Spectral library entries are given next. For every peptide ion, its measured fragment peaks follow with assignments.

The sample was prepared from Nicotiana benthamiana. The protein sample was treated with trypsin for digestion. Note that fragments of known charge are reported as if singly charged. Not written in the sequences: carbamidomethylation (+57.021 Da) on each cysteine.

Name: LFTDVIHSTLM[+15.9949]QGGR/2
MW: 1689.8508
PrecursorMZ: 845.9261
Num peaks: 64
101.0708 1 immonium Q
110.0711 3 immonium H
120.0806 5 immonium F
129.1022 4
136.0756 4
147.1126 3
173.1282 1
175.1188 3 y1
187.1439 2
197.1287 1
199.1805 4
201.1233 1
215.1389 3
223.1074 2
227.1753 4
233.1647 4 a2
244.1652 2
261.1594 3 b2
316.1499 1 TDV internal
332.1645 1
429.2323 2 TDVI internal
477.2335 4 b4
548.3071 3 a5
576.3016 5 b5
607.8171 1 y11^2+
619.3084 1
665.3257 1 y12^2+
689.3862 1 b6
779.3738 2
792.4034 2
801.4207 4 y8-CH4SO
826.4445 3 b7
831.3624 1
865.4181 10 y8
878.4484 2
913.4651 1
938.4799 8 y9-CH4SO
944.4716 2
951.4627 2
1001.4930 3
1002.4781 18 y9
1025.4568 2
1039.5044 1
1051.5627 5 y10-CH4SO
1115.5587 6 y10
1115.5668 4
1116.5316 4
1117.5143 1
1119.4838 3
1178.5896 2
1263.5803 2
1349.6180 2
1366.7039 3 y13-CH4SO
1430.6910 2
1430.7061 5 y13
1464.6616 2
1555.7646 2
1577.7733 3 y14
1608.8464 3
1626.8580 23
1672.8450 8
1690.8606 100 prec
1929.8868 1
1996.0576 3
Assignment confidence: 0.90